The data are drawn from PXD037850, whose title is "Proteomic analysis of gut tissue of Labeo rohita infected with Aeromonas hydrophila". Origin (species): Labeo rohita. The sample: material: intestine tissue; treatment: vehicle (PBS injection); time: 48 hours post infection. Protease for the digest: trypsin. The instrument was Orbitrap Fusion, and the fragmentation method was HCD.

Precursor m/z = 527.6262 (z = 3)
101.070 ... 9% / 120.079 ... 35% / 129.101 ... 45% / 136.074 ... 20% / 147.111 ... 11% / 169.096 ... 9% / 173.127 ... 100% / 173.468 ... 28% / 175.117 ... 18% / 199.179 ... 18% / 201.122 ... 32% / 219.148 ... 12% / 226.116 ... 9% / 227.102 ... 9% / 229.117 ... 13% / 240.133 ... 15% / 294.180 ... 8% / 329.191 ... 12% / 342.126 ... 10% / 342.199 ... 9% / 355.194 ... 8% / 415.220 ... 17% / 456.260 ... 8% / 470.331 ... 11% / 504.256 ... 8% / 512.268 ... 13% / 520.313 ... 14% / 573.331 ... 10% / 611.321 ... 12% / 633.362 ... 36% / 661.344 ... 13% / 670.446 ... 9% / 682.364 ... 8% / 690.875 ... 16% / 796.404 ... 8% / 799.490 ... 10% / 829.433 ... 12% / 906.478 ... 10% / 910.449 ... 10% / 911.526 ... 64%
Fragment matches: 175.117 -> y1, 573.331 -> y5, 911.526 -> y8, 520.313 -> y9++, 633.362 -> y11++, 690.875 -> y12++, 201.122 -> b2, 682.364 -> y12-NH3++, 173.127 -> a2, 226.116 -> internal PQ, 227.102 -> internal PE, 229.117 -> internal ID, 342.126 -> internal DPE, 342.199 -> internal LID, 355.194 -> internal PEK, 101.070 -> imm(Q)
Peptide candidates:
1) TVDPEKPQLGLIDR (confidence 0.90)
Modified residues: none
Molecular formula: C69H117N19O23
Calculated mass: 1579.8570 Da
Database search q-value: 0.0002
Neutral mass: 1579.857 Da
Order not shown by the fragments: T1-V2, P4-E5, P7-L9, G10-D13